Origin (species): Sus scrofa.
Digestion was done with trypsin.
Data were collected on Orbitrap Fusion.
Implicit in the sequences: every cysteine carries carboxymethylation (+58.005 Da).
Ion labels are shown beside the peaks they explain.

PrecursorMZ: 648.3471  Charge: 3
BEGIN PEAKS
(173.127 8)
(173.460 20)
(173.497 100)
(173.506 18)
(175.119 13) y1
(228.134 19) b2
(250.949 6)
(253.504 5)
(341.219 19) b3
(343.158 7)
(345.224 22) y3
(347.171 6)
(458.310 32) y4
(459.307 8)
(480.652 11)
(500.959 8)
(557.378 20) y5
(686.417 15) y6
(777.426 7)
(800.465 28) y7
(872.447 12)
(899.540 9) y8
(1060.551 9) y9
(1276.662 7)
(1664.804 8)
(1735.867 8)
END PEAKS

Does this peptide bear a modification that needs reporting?
No.

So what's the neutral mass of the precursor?
Neutral mass = 3 × (m/z − 1.00728) = 1942.019 Da.

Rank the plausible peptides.
LNIISNLDCVNEVIGIR
Certainty: 99%

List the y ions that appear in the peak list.
y1, y3, y4, y5, y6, y7, y8 and y9.

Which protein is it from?
Serine/threonine-protein phosphatase 2A 65 kDa regulatory subunit A alpha isoform (PPP2R1A, P54612), residues 382 to 398; the same sequence is also encoded elsewhere (other genes: 29).

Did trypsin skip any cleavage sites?
Zero missed sites.